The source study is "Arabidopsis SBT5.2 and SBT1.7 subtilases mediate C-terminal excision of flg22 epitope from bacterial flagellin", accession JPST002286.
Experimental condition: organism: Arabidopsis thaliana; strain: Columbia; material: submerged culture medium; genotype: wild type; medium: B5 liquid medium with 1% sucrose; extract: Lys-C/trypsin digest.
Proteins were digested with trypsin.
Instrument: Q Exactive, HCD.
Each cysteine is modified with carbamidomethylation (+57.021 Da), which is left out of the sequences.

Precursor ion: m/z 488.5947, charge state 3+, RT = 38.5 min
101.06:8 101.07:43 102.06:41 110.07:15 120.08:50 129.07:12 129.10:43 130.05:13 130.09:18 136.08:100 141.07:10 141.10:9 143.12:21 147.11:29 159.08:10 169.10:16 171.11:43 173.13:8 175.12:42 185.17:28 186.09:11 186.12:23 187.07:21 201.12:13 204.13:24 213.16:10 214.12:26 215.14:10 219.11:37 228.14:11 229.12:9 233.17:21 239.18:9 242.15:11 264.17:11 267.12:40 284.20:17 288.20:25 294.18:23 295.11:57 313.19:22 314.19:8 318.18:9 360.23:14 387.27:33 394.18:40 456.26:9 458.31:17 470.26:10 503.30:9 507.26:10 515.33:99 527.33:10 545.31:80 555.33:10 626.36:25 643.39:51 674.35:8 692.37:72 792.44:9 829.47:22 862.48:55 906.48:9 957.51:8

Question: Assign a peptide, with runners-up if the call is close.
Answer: YMVIQGEQGAVIR (99%)

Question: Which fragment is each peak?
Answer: 101.07 Imm-Q, 102.06 Imm-E, 136.08 Imm-Y, 175.12 y1+, 228.14 GAV internal, 267.12 a2+, 284.20 AVI internal, 288.20 y2+, 295.11 b2+, 387.27 y3+, 394.18 b3+, 458.31 y4+, 470.26 y9-H2O++, 507.26 b4+, 515.33 y5+, 626.36 y6-NH3+, 643.39 y6+, 957.51 y9+

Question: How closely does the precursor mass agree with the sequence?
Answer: The deviation from the calculated m/z of 488.5940 is +1.4 ppm.

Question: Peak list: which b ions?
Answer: b2, b3 and b4.

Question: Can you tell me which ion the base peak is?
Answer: m/z 136.08 corresponds to Imm-Y, i.e. the immonium ion of tyrosine.

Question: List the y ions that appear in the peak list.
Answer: y1, y2, y3, y4, y5, y6 and y9.